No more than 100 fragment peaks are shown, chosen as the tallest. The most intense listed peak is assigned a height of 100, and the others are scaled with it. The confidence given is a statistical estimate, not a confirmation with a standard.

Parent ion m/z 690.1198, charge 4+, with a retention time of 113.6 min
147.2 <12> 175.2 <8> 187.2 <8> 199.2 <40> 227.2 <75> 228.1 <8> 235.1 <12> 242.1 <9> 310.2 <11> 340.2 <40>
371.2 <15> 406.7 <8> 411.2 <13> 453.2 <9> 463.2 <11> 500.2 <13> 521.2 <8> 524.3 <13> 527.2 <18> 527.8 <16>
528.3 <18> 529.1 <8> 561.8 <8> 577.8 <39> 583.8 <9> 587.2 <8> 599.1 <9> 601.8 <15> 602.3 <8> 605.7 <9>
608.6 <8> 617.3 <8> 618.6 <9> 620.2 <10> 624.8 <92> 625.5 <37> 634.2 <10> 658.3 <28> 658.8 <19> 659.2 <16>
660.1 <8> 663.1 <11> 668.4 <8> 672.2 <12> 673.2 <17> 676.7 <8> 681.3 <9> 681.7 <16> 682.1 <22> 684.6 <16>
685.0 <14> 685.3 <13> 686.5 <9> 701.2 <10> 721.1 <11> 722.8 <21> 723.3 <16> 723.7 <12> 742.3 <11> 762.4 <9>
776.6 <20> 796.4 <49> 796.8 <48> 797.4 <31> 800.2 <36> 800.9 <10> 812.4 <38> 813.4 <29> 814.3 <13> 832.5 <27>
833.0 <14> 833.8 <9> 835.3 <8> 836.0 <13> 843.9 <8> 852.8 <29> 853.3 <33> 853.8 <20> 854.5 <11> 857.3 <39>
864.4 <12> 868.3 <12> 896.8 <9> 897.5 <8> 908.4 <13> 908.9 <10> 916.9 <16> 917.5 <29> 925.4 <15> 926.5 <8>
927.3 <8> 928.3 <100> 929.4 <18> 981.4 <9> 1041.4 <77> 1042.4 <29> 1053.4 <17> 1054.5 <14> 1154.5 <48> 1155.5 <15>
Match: FRPVPGSALQIFELC[+57.0215]TQEQGKPVR
Probability correct: 99%
Formula: C123H197N35O35S
Monoisotopic mass: 2756.4432 Da
Explained intensity: 16%
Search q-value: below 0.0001
Organism: Mus musculus
Observed mass: 2756.450 Da
Residues whose order the peaks leave open: F1-V4, P5-A8, E13-T16, Q17-K21, P22-V23
Labelled peaks: y(1) at 175.2 | y(3) at 371.2 | b(8)^2 at 406.7 | b(9)^2 at 463.2 | b(4) at 500.2 | b(10)^2 at 527.2 | b(11)^2 at 583.8 | y(12)^2 at 722.8 | y(13)^2 at 796.4 | b(8) at 812.4 | y(14)-18^2 at 843.9 | y(14)^2 at 853.3 | b(16)^2 at 908.9 | y(15)^2 at 916.9 | b(9) at 925.4 | b(9)+i at 926.5 | b(10) at 1053.4 | b(10)+i at 1054.5

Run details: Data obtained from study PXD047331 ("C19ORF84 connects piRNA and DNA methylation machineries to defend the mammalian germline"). Sampled organism(s): Mus musculus. Protein digestion was performed with trypsin. Acquisition details: instrument Orbitrap Fusion Lumos, fragmentation HCD. Expect fragment mass errors of up to 0.5 m/z.